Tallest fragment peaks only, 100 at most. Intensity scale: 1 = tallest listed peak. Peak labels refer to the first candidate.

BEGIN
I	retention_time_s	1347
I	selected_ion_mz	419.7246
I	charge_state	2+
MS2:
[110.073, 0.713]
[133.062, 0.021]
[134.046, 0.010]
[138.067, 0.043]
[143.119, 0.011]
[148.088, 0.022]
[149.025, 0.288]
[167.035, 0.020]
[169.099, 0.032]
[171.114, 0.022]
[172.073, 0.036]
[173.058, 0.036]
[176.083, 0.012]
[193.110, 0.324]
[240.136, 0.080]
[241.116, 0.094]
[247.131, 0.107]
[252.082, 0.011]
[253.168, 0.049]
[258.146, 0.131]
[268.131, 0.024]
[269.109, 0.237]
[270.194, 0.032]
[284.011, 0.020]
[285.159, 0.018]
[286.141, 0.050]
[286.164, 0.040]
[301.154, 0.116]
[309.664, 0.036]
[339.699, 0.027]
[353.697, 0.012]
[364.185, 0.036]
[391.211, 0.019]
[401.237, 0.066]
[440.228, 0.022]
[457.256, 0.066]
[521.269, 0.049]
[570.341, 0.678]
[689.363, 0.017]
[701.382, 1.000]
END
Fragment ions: [(701.38, "y7"), (110.07, "immonium H"), (570.34, "y6"), (269.11, "b2"), (301.15, "y4"), (241.12, "a2"), (457.26, "y5"), (401.24, "int. MLR"), (521.27, "b4-NH3"), (309.66, "b5-NH3++"), (364.19, "b3-H2O"), (270.19, "int. LR"), (169.10, "int. PA"), (440.23, "y5-NH3"), (133.06, "y2"), (689.36, "b6-NH3"), (353.70, "b6++")]
Likeliest peptide: HMLRPAGG [secure, 99%]
PTMs: none
Elemental formula: C35H59N13O9S
Calculated monoisotopic mass: 837.4279 Da
Precursor mass error: +8.0 ppm
From protein: TBC1 domain family member 25 (TBC1D25, Q3MII6)
Measured neutral mass: 837.435 Da
Stretches of unproven order: P5-A6

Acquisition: Taxonomy: Homo sapiens. Spectra were acquired by HCD fragmentation.